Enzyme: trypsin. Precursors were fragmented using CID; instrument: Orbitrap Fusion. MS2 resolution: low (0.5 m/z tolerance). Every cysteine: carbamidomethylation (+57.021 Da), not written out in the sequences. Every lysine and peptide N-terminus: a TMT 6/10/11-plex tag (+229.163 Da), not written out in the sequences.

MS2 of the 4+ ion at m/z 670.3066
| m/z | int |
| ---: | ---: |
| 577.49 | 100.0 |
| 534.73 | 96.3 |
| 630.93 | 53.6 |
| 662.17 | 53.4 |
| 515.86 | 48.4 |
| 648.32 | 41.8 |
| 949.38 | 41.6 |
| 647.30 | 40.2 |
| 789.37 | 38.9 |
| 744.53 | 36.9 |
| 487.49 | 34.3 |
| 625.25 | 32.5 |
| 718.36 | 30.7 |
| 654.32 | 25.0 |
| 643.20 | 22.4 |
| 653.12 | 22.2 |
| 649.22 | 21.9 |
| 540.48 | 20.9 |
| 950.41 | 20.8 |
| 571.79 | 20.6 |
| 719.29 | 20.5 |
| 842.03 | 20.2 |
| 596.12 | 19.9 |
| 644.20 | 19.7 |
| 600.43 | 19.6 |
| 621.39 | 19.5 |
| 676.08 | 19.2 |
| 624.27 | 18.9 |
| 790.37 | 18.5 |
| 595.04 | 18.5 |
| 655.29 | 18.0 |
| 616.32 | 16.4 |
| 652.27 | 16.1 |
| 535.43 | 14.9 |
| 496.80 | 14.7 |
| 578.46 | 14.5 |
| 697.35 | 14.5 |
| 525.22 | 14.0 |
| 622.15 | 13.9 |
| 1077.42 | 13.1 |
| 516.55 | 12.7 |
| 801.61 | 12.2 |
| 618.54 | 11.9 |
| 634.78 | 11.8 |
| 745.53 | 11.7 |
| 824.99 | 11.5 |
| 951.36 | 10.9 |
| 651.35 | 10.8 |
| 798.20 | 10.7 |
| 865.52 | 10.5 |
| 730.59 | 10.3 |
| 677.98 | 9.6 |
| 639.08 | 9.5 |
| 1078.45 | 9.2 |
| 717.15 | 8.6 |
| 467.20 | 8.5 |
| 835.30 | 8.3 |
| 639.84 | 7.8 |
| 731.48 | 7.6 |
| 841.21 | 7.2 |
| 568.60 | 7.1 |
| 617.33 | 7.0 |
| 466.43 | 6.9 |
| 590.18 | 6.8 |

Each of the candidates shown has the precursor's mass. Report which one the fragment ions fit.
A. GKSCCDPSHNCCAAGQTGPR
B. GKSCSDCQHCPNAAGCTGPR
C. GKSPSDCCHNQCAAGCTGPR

It is C, GKSPSDCCHNQCAAGCTGPR.

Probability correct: 99%
Interpreted peaks: 590.18 = y5, 647.30 = y6, 718.36 = y7, 789.37 = y8, 949.38 = y9, 1077.42 = y10, 824.99 = y14(2+), 731.48 = b3, 515.86 = b6(2+), 801.61 = b10(2+), 534.73 = b10(3+), 865.52 = b11(2+), 577.49 = b11(3+), 630.93 = b12(3+), 744.53 = b9(2+) or y13(2+), 790.37 = y8 isotope, 950.41 = y9 isotope, 1078.45 = y10 isotope